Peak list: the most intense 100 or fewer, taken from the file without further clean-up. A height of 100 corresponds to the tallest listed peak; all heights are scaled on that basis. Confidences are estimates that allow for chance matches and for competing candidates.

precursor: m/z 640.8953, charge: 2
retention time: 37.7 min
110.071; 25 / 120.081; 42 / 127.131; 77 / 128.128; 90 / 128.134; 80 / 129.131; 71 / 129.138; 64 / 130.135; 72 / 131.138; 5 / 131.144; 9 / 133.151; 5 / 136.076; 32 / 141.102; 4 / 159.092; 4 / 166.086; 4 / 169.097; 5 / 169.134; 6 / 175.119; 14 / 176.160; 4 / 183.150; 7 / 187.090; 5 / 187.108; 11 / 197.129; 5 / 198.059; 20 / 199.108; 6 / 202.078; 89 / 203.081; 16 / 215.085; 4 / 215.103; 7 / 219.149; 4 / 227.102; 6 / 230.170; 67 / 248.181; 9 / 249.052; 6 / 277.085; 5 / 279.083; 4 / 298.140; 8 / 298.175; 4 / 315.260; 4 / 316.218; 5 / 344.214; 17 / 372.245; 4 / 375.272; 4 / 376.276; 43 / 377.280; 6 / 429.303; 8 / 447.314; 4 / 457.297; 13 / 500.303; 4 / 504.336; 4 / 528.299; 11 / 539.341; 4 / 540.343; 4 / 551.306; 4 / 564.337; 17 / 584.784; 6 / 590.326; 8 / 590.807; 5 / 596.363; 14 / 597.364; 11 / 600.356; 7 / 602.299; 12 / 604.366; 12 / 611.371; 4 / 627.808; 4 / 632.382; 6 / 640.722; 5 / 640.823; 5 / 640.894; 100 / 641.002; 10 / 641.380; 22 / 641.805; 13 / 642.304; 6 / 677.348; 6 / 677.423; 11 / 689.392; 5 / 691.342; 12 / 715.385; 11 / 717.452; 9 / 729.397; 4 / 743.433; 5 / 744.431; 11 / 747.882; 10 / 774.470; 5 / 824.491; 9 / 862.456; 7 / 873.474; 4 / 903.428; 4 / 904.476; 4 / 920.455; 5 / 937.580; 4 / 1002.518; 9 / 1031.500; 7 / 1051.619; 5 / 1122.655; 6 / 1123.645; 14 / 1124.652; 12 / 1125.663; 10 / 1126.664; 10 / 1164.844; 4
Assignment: (tmt)-NLFLGMK(tmt), very strong
Modified residues: a TMT 6/10/11-plex tag on the N-terminus and a TMT 6/10/11-plex tag on K7; Formula: C54[13C]8H103N11[15N]2O13S; Cleavages seen: 6 of 6; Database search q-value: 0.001
Labelled peaks: 376.276 is y1, 564.337 is y3, 677.423 is y4, 824.491 is y5, 937.580 is y6, 344.214 is b1, 457.297 is b2, 604.366 is b3, 717.452 is b4, 774.470 is b5, 316.218 is a1, 429.303 is a2, 632.382 is parent-NH3²⁺, 640.894 is parent²⁺, 120.081 is imm(F), 230.170 is tag ion, 127.131 is tag reporter, 128.128 is tag reporter, 128.134 is tag reporter, 129.131 is tag reporter, 129.138 is tag reporter, 130.135 is tag reporter, 131.138 is tag reporter, 131.144 is tag reporter, 377.280 is y1 isotope

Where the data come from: The sample under study is from Chryseobacterium sp. P567. enzyme=trypsin. Instrument: Orbitrap Exploris 480; fragmentation: HCD.